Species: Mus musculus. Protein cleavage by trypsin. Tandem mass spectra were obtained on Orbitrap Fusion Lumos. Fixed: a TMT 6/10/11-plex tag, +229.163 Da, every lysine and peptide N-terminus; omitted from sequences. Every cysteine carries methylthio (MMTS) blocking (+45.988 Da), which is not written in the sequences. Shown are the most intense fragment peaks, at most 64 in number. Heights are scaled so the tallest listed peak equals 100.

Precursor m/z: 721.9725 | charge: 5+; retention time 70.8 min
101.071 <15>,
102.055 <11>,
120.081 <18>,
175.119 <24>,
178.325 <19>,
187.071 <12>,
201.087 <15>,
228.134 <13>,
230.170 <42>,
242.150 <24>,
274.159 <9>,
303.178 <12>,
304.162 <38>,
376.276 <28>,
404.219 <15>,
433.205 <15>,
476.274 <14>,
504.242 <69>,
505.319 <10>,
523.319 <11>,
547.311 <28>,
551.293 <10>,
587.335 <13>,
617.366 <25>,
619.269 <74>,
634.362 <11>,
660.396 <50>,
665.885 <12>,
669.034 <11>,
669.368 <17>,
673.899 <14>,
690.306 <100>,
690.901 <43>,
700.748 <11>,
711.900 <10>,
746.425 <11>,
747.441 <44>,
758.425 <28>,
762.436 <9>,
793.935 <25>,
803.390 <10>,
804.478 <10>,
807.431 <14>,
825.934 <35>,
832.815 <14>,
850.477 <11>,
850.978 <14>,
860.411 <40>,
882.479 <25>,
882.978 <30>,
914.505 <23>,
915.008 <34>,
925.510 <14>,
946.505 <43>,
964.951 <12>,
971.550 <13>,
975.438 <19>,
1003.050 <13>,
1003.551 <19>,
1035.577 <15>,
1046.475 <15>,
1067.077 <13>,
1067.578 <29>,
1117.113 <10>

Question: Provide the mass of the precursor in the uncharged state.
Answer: M = (m/z − 1.00728) × 5 = 3604.826 Da.

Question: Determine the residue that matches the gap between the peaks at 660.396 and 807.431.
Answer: Spacing 147.035 -> methionine (M) with oxidation, residue mass 147.035.

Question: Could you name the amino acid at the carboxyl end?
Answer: Arginine, symbol R.

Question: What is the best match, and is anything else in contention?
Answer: M[Oxidation]VALM[Oxidation]QEKNDLQLQVQAEADGLADAEER (almost certain)

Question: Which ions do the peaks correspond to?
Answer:
101.071: imm(Q)
102.055: imm(E)
175.119: y1
187.071: internal AD
201.087: internal AE
228.134: internal QV
230.170: cleaved tag
242.150: internal LQ
304.162: y2
433.205: y3
476.274: b2
504.242: y4
547.311: b3
587.335: internal KND
619.269: y5
660.396: b4
690.306: y6
803.390: y7
807.431: b5
825.934: b10 2+
860.411: y8
882.479: b11 2+
882.978: b11 2+ isotope
946.505: b12 2+
975.438: y9
1003.050: b13 2+
1003.551: b13 2+ isotope
1046.475: y10
1067.077: b14 2+
1067.578: b14 2+ isotope

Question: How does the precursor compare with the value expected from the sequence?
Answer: Computed m/z 721.9696, giving +4.0 ppm error.

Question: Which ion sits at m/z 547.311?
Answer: The annotation at m/z 547.311 is b3, which stands for the first 3 residues (MVA), charge 1+.